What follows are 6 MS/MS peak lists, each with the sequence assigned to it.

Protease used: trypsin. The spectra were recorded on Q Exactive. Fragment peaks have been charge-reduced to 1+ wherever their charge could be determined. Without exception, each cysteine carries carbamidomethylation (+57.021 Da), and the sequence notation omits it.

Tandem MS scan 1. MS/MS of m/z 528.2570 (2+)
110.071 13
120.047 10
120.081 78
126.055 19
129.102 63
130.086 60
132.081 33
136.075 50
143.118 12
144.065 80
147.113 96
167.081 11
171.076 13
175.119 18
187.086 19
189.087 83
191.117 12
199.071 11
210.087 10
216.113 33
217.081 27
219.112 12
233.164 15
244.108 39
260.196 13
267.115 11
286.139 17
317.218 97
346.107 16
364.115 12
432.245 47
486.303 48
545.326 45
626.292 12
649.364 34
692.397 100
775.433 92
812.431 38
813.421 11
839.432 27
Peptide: DTM[Oxidation]FLDGLK
Match probability: 0.99
Calculated mass: 1054.5005 Da; Bonds covered: 7 of 8
Ion assignments:
- y1, 147.11
- y2, 260.20
- y3, 317.22
- y4, 432.25
- y5, 545.33
- y6, 692.40
- y7, 839.43
- b2, 217.08
- b3, 364.12
- y1-H2O, 129.10
- y1-NH3, 130.09
- y7-CH4SO, 775.43
- b2-H2O, 199.07
- b3-H2O, 346.11
- a2, 189.09
- LDG internal, 286.14
- immonium F, 120.08

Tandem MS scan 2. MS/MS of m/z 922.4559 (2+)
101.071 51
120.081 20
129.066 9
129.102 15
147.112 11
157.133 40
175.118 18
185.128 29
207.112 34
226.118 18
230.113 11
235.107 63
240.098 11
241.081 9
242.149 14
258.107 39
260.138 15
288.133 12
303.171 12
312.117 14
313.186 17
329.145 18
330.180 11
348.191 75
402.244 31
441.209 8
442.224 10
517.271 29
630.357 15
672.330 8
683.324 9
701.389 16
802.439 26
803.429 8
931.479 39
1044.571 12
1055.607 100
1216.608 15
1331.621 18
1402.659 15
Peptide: ALQEADGDIETAIDNLR
Match probability: 0.99
Calculated mass: 1842.8959 Da; Bonds covered: 13 of 16
Ion assignments:
- y1, 175.12
- y3, 402.24
- y4, 517.27
- y5, 630.36
- y6, 701.39
- y7, 802.44
- y8, 931.48
- y9, 1044.57
- y11, 1216.61
- y12, 1331.62
- y13, 1402.66
- b2, 185.13
- b3, 313.19
- b4, 442.22
- a2, 157.13
- QEA internal, 329.15
- immonium Q, 101.07

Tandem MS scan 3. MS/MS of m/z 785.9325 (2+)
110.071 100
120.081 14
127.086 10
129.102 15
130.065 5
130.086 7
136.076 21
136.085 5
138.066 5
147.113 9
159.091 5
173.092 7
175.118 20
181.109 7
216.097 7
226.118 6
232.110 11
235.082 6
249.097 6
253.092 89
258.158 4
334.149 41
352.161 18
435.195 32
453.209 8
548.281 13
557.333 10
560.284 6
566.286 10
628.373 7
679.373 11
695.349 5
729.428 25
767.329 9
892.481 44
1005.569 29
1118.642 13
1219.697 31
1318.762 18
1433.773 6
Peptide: HDVTILYTAPTAIR
Match probability: 0.99
Calculated mass: 1569.8515 Da; Bonds covered: 10 of 13
Ion assignments:
- y1, 175.12
- y5, 557.33
- y6, 628.37
- y7, 729.43
- y8, 892.48
- y9, 1005.57
- y10, 1118.64
- y11, 1219.70
- y12, 1318.76
- y13, 1433.77
- b2, 253.09
- b3, 352.16
- b4, 453.21
- b5, 566.29
- b6, 679.37
- b2-H2O, 235.08
- b3-H2O, 334.15
- b4-H2O, 435.20
- b5-H2O, 548.28
- TA internal, 173.09
- immonium H, 110.07
- immonium Y, 136.08

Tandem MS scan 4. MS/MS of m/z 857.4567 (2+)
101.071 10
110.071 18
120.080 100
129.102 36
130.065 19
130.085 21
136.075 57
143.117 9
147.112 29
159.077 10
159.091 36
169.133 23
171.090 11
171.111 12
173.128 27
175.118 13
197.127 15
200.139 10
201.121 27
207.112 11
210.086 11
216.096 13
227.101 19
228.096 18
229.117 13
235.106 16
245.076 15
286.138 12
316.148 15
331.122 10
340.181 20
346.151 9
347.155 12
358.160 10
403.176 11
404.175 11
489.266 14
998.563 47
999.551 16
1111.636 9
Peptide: ASSLDELPELWNVLK
Match probability: 0.90
Calculated mass: 1712.8985 Da; Bonds covered: 4 of 14
Ion assignments:
- y1, 147.11
- y8, 998.56
- y9, 1111.64
- b2, 159.08
- y1-H2O, 129.10
- y1-NH3, 130.09
- b3-H2O, 228.10
- SLD internal, 316.15
- LDE internal, 358.16
- immonium W, 159.09

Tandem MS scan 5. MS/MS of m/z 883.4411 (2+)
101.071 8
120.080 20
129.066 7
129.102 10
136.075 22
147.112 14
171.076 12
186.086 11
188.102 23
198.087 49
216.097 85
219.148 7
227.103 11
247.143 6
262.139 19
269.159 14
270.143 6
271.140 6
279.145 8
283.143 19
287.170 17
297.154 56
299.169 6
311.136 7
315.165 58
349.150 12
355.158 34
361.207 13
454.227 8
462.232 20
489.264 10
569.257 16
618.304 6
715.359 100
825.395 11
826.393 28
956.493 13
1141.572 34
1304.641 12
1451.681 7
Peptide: NTVFYGQIEPQQVDK
Match probability: 0.99
Calculated mass: 1764.8683 Da; Bonds covered: 9 of 14
Ion assignments:
- y1, 147.11
- y2, 262.14
- y3, 361.21
- y4, 489.26
- y8, 956.49
- y10, 1141.57
- y11, 1304.64
- b2, 216.10
- b3, 315.17
- b4, 462.23
- y1-H2O, 129.10
- y7-NH3, 826.39
- b2-H2O, 198.09
- b3-H2O, 297.15
- a2, 188.10
- a3, 287.17
- GQ internal, 186.09
- VF-CO internal, 219.15
- EP internal, 227.10
- VF internal, 247.14
- FY-CO internal, 283.14
- GQI internal, 299.17
- FY internal, 311.14
- YGQ internal, 349.15
- EPQ internal, 355.16
- immonium Q, 101.07
- immonium F, 120.08
- immonium Y, 136.08

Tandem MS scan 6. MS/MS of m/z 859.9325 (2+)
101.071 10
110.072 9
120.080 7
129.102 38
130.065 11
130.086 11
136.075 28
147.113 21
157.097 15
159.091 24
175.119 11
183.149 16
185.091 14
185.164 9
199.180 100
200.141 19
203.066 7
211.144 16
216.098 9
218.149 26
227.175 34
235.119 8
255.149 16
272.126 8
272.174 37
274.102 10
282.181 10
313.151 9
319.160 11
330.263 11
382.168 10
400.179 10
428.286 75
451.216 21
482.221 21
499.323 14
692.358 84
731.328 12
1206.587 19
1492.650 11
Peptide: SPSQLGEQSIPIYGDK
Match probability: 0.99
Calculated mass: 1717.8523 Da; Bonds covered: 8 of 15
Ion assignments:
- y1, 147.11
- y3, 319.16
- y4, 482.22
- y6, 692.36
- y11, 1206.59
- b2, 185.09
- b3, 272.13
- b4, 400.18
- y1-H2O, 129.10
- y1-NH3, 130.09
- b4-H2O, 382.17
- a2, 157.10
- PSQ internal, 313.15
- immonium Q, 101.07
- immonium Y, 136.08